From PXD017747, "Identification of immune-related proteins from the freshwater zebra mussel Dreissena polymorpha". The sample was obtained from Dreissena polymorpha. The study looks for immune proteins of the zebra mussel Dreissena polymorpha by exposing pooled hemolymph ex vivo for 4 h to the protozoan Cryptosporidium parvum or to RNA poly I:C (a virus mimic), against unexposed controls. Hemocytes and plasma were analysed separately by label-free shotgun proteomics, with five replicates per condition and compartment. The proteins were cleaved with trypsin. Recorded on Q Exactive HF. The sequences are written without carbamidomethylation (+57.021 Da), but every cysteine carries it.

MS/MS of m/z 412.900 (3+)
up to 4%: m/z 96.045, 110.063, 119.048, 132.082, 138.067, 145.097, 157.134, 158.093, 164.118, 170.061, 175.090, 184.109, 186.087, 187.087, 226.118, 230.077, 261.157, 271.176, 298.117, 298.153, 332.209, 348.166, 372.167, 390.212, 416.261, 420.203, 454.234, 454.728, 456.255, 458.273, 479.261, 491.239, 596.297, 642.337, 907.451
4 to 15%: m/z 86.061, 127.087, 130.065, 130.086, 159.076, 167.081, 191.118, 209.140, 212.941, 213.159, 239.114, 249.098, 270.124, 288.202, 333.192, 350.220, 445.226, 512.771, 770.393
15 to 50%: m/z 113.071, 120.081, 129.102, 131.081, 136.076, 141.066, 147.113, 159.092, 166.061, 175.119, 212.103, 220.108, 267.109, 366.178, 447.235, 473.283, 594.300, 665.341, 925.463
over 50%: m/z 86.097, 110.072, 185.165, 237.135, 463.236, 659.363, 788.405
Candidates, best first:
1) VIVHEWGQLR	99%
Elemental formula: C57H89N17O14 | Calculated mass: 1235.6775 Da | Explained intensity: 62% | Bonds covered: 8 of 9 | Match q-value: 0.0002 | Residues the ladder does not order: V1-I2
Peaks accounted for: imm(L/I) 86.097, imm(H) 110.072, y1-NH3 158.093, imm(W) 159.092, y1 175.119, a2 185.165, internal-GQ 186.087, internal-VH-CO 209.140, b2 213.159, internal-VH 237.135, internal-HE-CO 239.114, internal-HE-H2O 249.098, internal-HE 267.109, y2-NH3 271.176, y2 288.202, internal-VHE-H2O 348.166, internal-IVH 350.220, internal-VHE 366.178, internal-WGQ 372.167, y3 416.261, y7-H2O 2+ 454.234, y4-NH3 456.255, y7 2+ 463.236, y4 473.283, internal-IVHE 479.261, y8 2+ 512.771, y5-NH3 642.337, y5 659.363, y6-H2O 770.393, y6 788.405, y7-H2O 907.451, y7 925.463
Probably co-isolated: GTAFGGWK (2+, m/z 412.21): y1 147.113, b2 159.076, y2 333.192, y3 390.212, y4 447.235, y5 594.300, y6 665.341